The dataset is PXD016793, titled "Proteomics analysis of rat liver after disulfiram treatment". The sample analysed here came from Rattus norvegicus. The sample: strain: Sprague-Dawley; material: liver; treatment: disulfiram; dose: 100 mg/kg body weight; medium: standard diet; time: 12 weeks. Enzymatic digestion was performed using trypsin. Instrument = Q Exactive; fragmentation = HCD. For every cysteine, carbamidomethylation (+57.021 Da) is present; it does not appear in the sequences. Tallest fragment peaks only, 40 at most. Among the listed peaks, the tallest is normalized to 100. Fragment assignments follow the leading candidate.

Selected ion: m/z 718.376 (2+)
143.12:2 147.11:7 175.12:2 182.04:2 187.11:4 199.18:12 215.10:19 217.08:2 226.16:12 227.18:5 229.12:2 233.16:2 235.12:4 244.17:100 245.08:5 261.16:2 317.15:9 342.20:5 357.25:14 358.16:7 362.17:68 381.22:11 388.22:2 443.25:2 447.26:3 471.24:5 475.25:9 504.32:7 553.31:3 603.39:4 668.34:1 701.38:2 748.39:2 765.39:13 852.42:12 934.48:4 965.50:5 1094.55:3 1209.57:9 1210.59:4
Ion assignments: y(1) +K at 147.11; y(3) +PH at 381.22; y(5) +TA at 553.31; y(6) +D at 668.34; y(7) +P at 765.39; y(8) +S at 852.42; y(9) +L at 965.50; y(10) +E at 1094.55; y(11) +D at 1209.57; b(2) +LL at 227.18; b(3) +D at 342.20; b(4) +E at 471.24; a(2) at 199.18; a(4) at 443.25; internal LDE at 358.16
Call: LLDELSPDTAPHK (prob. 85%) or LLDELSPDTAHPK (prob. 10%)
These differ by one swap of neighbours.
Modifications: none
Molecular formula: C63H102N16O22
Calculated mass: 1434.7355 Da
Explained intensity: 26%
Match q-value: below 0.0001
Neutral mass: 1434.737 Da
Order taken from the database: T9-A10, P11-H12